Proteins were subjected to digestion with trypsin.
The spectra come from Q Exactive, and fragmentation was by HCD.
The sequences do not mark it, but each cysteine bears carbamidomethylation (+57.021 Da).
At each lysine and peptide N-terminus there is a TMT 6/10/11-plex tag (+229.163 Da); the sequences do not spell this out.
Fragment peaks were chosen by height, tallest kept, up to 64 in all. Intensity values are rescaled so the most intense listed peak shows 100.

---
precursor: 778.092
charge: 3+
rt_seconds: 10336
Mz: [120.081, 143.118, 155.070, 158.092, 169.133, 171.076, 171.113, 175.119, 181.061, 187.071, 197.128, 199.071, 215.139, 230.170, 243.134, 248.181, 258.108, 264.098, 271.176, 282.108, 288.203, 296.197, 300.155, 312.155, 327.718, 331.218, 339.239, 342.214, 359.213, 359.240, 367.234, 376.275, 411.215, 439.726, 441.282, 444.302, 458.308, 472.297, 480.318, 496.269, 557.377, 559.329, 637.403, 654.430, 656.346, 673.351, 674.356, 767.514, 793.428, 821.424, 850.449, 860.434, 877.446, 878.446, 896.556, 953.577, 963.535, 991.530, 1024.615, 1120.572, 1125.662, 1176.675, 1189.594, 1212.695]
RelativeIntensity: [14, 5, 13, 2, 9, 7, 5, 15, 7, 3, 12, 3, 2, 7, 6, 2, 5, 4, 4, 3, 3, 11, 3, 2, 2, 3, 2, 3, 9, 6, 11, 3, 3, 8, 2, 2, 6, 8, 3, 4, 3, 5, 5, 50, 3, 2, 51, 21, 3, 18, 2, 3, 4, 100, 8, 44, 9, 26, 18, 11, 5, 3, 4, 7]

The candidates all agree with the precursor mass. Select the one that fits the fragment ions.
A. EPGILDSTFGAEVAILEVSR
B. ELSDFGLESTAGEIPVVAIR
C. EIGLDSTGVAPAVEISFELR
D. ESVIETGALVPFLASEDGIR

Answer B: ELSDFGLESTAGEIPVVAIR. Matched b and y ions per candidate: 2 for A, 21 for B, 4 for C and 4 for D.

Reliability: almost certain, 99%
Fragment ions:
* 175.119 = y1
* 288.203 = y2
* 359.240 = y3
* 458.308 = y4
* 557.377 = y5
* 654.430 = y6
* 327.718 = y6^2
* 767.514 = y7
* 896.556 = y8
* 953.577 = y9
* 1024.615 = y10
* 1125.662 = y11
* 1212.695 = y12
* 359.213 = b1
* 472.297 = b2
* 559.329 = b3
* 674.356 = b4
* 821.424 = b5
* 878.446 = b6
* 991.530 = b7
* 1120.572 = b8
* 158.092 = y1-NH3
* 271.176 = y2-NH3
* 342.214 = y3-NH3
* 441.282 = y4-NH3
* 637.403 = y6-NH3
* 656.346 = b4-H2O
* 860.434 = b6-H2O
* 1189.594 = b9-H2O
* 331.218 = a1
* 444.302 = a2
* 793.428 = a5
* 850.449 = a6
* 963.535 = a7
* 143.118 = int GL-CO
* 169.133 = int PV-CO
* 171.113 = int GL
* 187.071 = int GE
* 197.128 = int PV
* 215.139 = int LE-CO
* 243.134 = int LE
* 258.108 = int AGE
* 296.197 = int PVV
* 300.155 = int GLE
* 367.234 = int PVVA
* 480.318 = int PVVAI
* 120.081 = immonium F
* 230.170 = cleaved tag